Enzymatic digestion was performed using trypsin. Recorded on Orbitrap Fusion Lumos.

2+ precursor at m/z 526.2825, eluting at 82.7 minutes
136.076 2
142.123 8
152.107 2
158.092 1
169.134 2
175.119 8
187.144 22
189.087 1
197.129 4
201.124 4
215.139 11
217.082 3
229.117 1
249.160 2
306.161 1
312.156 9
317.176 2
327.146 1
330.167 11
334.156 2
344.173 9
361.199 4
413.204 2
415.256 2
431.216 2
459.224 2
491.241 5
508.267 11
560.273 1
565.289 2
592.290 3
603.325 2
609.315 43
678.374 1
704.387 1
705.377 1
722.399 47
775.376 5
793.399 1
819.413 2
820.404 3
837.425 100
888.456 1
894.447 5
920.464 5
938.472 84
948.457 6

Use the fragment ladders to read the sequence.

The precursor, m/z 526.2825 with charge state 2+, has neutral mass 1050.550 Da.

y-ion series, C-terminus onward, starting at 19.018 (water plus a proton):
y1 175.119: +156.101 = R
y2 361.199: +186.080 = W
y3 508.267: +147.068 = F
y4 609.315: +101.048 = T
y5 722.399: +113.084 = L/I
y6 837.425: +115.026 = D
y7 938.472: +101.047 = T
Step from the last y ion to MH+: 113.09 = L/I

Here is the b series, read from the N-terminus and starting from a proton (1.007):
b2 215.139: +214.132 = a mass that would fit L/I + T
b3 330.167: +115.028 = D

The peptide assignment is ITDITFWR, for which the calculated mass is 1050.550 Da. Telling L from I takes more than these masses.

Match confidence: near certain
Marked peaks: y1-NH3 at 158.092, y1 at 175.119, a2 at 187.144, int(TD-CO) at 189.087, b2-H2O at 197.129, int(DI-CO) at 201.124, b2 at 215.139, int(TD) at 217.082, int(DI) at 229.117, int(FW-CO) at 306.161, b3-H2O at 312.156, b3 at 330.167, int(FW) at 334.156, y2-NH3 at 344.173, y2 at 361.199, int(TDIT) at 431.216, y3-NH3 at 491.241, y3 at 508.267, y4-NH3 at 592.290, y4 at 609.315, y5-H2O at 704.387, y5-NH3 at 705.377, y5 at 722.399, y6-H2O at 819.413, y6-NH3 at 820.404, y6 at 837.425, y7-H2O at 920.464, y7 at 938.472